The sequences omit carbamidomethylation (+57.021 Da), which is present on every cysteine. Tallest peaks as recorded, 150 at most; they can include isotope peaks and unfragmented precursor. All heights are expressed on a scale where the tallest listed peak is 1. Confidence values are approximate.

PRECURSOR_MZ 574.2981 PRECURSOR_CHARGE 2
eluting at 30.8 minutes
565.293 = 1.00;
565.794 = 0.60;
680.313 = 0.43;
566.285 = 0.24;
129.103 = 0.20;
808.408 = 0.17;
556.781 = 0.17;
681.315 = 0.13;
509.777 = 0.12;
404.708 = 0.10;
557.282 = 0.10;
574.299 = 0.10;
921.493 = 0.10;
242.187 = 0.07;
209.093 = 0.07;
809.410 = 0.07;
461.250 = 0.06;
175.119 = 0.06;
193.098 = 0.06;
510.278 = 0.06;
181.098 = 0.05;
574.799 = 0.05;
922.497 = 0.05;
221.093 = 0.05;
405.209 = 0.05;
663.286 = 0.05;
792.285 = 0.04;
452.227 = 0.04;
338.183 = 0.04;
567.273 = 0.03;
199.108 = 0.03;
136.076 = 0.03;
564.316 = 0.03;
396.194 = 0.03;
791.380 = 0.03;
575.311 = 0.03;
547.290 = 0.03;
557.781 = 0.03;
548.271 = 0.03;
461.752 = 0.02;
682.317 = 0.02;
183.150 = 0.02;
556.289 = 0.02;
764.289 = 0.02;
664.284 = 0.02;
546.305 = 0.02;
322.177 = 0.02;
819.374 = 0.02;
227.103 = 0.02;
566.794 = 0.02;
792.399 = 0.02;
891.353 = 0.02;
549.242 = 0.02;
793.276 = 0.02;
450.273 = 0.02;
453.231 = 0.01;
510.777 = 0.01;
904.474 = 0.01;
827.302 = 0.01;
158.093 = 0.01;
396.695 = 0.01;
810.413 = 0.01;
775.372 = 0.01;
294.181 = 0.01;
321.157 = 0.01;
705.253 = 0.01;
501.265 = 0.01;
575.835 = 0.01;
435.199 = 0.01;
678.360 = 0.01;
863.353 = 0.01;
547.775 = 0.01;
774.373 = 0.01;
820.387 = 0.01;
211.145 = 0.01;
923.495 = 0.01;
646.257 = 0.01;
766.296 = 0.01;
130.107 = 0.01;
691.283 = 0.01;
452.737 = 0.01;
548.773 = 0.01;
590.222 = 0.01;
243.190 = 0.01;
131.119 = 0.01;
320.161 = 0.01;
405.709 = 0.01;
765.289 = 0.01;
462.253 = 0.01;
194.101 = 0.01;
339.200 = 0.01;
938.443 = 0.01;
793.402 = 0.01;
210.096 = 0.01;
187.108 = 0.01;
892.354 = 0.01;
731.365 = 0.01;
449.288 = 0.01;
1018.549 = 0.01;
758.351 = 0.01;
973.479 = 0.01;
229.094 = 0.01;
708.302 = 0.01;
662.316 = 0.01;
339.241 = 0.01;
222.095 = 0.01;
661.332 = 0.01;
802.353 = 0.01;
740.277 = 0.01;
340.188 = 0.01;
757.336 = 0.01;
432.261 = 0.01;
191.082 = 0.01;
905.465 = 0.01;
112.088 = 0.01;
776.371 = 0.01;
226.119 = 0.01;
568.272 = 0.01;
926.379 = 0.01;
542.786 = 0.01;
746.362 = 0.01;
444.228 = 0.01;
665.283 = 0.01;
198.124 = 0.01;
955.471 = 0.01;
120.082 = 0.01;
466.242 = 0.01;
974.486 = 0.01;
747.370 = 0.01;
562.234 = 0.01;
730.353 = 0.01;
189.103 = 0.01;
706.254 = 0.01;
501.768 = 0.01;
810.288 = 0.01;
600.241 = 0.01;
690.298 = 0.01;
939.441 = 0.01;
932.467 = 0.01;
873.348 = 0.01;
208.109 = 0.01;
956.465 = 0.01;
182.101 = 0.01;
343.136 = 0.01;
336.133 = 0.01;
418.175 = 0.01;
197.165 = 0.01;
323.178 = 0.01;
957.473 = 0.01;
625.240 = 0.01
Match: EPLKNNNYR (0.99)
Calculated mass: 1146.5782 Da; Mass error: +3.0 ppm; Share of listed intensity explained: 72%; Cleavages seen: 7 of 8; Measured neutral mass: 1146.582 Da; Residues the ladder does not order: none
Fragment assignments:
- 112.088: imm(R-NH3)
- 136.076: imm(Y)
- 158.093: y(1)-NH3+
- 175.119: y(1)+
- 183.150: internal PL-CO
- 199.108: a(2)+
- 209.093: b(2)-H2O+
- 210.096: b(2)-H2O+ isotope
- 211.145: internal PL
- 227.103: b(2)+
- 229.094: internal NN
- 242.187: internal LK
- 243.190: internal LK isotope
- 321.157: y(2)-NH3+
- 322.177: b(3)-H2O+
- 323.178: b(3)-H2O+ isotope
- 338.183: y(2)+
- 339.241: internal PLK
- 340.188: b(3)+
- 343.136: internal NNN
- 396.194: y(6)-NH3++
- 396.695: y(6)-NH3++ isotope
- 404.708: y(6)++
- 405.209: y(6)++ isotope
- 405.709: y(6)++ 2nd isotope
- 435.199: y(3)-NH3+
- 450.273: b(4)-H2O+
- 452.227: y(3)+
- 452.737: y(7)-NH3++
- 453.231: y(3)+ isotope
- 461.250: y(7)++
- 461.752: y(7)++ isotope
- 462.253: y(7)++ 2nd isotope
- 501.265: y(8)-NH3++
- 501.768: y(8)-NH3++ isotope
- 509.777: y(8)++
- 510.278: y(8)++ isotope
- 510.777: y(8)++ 2nd isotope
- 549.242: y(4)-NH3+
- 564.316: b(5)-H2O+
- 565.293: parent-H2O++
- 565.794: parent-H2O++ isotope
- 574.299: parent++
- 574.799: parent++ isotope
- 663.286: y(5)-NH3+
- 664.284: y(5)-NH3+ isotope
- 665.283: y(5)-NH3+ 2nd isotope
- 678.360: b(6)-H2O+
- 680.313: y(5)+
- 681.315: y(5)+ isotope
- 682.317: y(5)+ 2nd isotope
- 791.380: y(6)-NH3+
- 792.399: b(7)-H2O+
- 793.402: b(7)-H2O+ isotope
- 808.408: y(6)+
- 809.410: y(6)+ isotope
- 810.413: y(6)+ 2nd isotope
- 904.474: y(7)-NH3+
- 921.493: y(7)+
- 922.497: y(7)+ isotope
- 923.495: y(7)+ 2nd isotope
- 955.471: b(8)-H2O+
- 973.479: b(8)+
- 974.486: b(8)+ isotope
- 1018.549: y(8)+

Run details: The material is from Homo sapiens. Which fragmentation method? HCD.